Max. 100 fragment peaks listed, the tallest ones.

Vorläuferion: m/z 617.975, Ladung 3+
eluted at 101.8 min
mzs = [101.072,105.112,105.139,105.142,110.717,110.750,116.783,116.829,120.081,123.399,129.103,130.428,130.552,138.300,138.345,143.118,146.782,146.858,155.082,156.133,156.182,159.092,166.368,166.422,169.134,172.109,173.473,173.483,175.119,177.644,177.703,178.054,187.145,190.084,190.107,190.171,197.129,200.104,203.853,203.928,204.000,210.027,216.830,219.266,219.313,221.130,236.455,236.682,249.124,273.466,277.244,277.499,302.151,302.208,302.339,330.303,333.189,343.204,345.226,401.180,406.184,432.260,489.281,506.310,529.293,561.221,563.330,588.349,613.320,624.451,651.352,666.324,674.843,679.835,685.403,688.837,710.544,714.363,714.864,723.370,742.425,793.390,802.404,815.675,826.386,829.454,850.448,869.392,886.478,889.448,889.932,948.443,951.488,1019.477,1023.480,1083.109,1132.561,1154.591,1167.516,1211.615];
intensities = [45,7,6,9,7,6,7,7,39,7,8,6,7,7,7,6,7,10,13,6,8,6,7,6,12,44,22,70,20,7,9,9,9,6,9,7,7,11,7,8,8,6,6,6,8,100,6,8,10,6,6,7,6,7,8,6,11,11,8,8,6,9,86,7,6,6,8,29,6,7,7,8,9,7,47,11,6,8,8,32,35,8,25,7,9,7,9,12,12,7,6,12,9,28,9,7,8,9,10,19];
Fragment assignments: imm. F 120.081 | internal-GP 155.082 | internal-PV-CO 169.134 | y1 175.119 | internal-PV 197.129 | a2 221.130 | b2 249.124 | y3 333.189 | y7^2 343.204 | internal-PHGGG 406.184 | y4 432.260 | y5 489.281 | y6 588.349 | y16-NH3^2 666.324 | y16^2 674.843 | y7 685.403 | y17-H2O^2 714.363 | y17-H2O^2 iso1 714.864 | y17^2 723.370 | y8 742.425 | y19^2 802.404 | y9 829.454 | b10 869.392 | y10 886.478 | b11-H2O 948.443 | y14 1154.591 | b14 1167.516 | y15 1211.615
Putative peptide: TFGTPHGGGGPGSGPVGVSAR
P(correct): 99%
PTMs: none
Monoisotopic mass: 1850.9024 Da
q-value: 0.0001
Protein: glycine dehydrogenase (aminomethyl-transferring) (gcvPB, Q72C60)
Residues whose order the peaks leave open: T1-F2, G3-T4, S19-A20

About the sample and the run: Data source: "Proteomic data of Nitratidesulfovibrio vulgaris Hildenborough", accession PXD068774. Taxonomy: Nitratidesulfovibrio vulgaris str. Hildenborough. The study examines how the sulfonamide antibiotic sulfamethoxazole (SMX) affects the physiology and proteome of the sulfate-reducing bacterium Nitratidesulfovibrio vulgaris Hildenborough, which transforms SMX anaerobically. Triplicate cultures grown on hydrogen plus acetate with sulfate, with or without 100 µM SMX, and SMX cultures grown with lactate and sulfate were harvested in stationary phase for label-free shotgun proteomics. Recorded for this sample: strain: Hildenborough DSM 644; material: whole cell pellet; treatment: no sulfamethoxazole; dose: 0 µM; medium: hydrogen, acetate, sulfate; time: day 31, late stationary phase; extract: tryptic digest of crude extract. Protease for the digest: trypsin. The instrument in this experiment was Orbitrap Fusion; ions were fragmented by HCD.